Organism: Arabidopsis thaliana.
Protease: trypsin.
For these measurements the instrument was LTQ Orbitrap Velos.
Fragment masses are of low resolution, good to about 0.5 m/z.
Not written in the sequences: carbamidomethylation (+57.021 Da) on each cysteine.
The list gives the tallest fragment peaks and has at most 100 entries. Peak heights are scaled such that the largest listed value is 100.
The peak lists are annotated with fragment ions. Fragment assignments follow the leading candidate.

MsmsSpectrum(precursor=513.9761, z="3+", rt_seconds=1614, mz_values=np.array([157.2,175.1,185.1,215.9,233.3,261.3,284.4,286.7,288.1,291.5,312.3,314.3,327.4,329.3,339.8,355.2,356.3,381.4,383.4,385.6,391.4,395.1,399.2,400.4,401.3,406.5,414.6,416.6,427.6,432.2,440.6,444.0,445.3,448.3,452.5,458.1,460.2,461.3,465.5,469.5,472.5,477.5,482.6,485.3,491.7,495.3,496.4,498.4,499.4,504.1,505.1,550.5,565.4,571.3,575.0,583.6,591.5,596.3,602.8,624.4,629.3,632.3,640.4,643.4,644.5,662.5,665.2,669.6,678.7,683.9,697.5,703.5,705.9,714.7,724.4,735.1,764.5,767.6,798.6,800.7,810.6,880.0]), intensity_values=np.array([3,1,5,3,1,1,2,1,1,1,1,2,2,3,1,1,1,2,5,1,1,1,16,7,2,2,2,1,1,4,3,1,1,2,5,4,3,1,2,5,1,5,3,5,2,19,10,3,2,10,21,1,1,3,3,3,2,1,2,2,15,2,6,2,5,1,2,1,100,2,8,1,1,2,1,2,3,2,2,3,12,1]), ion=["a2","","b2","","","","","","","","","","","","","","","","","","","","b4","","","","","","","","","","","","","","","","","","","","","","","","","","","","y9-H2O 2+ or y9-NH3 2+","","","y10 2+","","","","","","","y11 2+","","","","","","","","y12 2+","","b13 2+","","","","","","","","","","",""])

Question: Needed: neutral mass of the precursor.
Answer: It is 1538.906 Da, since (m/z − 1.00728) × 3 gives that value.

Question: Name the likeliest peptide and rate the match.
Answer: AIVDDILPPAFLKK, probability 0.98

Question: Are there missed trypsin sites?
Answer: 1 skipped, after K13.

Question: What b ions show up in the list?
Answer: b2, b4 and b13.

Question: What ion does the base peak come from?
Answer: m/z 678.7 corresponds to y12 2+, i.e. the last 12 residues (VDDILPPAFLKK), charge 2+.